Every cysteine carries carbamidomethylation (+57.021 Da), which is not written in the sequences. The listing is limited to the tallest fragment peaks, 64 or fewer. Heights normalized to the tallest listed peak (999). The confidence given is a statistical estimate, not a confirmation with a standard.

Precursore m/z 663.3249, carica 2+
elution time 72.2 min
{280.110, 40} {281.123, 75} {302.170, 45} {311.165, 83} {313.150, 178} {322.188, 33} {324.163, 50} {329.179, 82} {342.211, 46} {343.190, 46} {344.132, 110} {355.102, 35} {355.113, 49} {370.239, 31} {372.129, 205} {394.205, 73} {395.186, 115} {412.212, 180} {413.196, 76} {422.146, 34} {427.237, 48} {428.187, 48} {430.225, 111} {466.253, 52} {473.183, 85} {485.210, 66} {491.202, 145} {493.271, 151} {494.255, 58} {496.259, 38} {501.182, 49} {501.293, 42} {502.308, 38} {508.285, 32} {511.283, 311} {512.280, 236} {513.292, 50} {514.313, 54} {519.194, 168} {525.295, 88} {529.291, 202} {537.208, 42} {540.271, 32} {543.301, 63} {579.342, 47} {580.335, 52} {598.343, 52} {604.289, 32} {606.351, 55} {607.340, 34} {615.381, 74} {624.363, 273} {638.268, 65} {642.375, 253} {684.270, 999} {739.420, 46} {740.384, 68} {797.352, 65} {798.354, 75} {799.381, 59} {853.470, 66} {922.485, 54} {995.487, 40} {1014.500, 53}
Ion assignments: y(2) +FF (313.150) | y(3) +C (473.183) | y(6) +PGG (684.270) | y(7) +L (797.352) | b(3) +QTV (329.179) | b(4) +T (430.225) | b(5) +V (529.291) | b(6) +L (642.375) | b(7) +P (739.420) | b(9) +GG (853.470) | b(3)-H2O (311.165) | b(4)-H2O (412.212) | b(4)-NH3 (413.196) | b(5)-H2O (511.283) | b(6)-H2O (624.363) | b(10)-H2O (995.487) | TVT internal (302.170) | PGGC internal (372.129) | GGCF internal (422.146) | PGGCF internal (519.194)
Match: QTVTVLPGGCFF (secure)
Molecular formula: C61H92N14O17S; Precursor mass error: -10.0 ppm; Backbone bonds with an ion: 7 of 11; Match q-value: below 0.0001; Peptide ends: one end was not made by the enzyme; Order taken from the database: Q1-V3

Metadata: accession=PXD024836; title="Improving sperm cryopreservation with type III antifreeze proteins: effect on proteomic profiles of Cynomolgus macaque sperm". Experimental condition: organism: Macaca fascicularis; material: sperm. Protease: trypsin. The data come from timsTOF Pro.